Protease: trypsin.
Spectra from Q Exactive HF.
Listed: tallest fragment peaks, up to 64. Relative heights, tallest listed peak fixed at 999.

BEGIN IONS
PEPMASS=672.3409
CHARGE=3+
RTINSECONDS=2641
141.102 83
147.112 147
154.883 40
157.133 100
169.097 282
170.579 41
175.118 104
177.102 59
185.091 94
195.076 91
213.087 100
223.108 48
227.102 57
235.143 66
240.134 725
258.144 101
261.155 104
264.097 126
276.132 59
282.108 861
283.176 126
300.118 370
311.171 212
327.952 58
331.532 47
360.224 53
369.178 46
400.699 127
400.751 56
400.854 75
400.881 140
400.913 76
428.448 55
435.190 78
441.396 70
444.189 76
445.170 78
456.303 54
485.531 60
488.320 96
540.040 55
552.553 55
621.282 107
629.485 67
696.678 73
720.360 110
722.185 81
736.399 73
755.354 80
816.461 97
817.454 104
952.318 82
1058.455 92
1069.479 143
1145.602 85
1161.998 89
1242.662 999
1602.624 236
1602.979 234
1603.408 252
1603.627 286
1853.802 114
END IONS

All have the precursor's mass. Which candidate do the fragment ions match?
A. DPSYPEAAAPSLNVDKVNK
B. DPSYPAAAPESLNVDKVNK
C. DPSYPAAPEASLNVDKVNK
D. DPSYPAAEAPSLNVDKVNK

B.

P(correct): 99%
Peak annotations: 1242.662 (y11), 282.108 (b3-H2O), 240.134 (internal-PAA), 300.118 (b3), 311.171 (internal-PAAA), 147.112 (y1), 261.155 (y2), 213.087 (b2), 816.461 (y7), 488.320 (y4), 185.091 (a2), 195.076 (b2-H2O), 1145.602 (y10), 445.170 (b4-H2O), 360.224 (y3), 369.178 (internal-AAPE)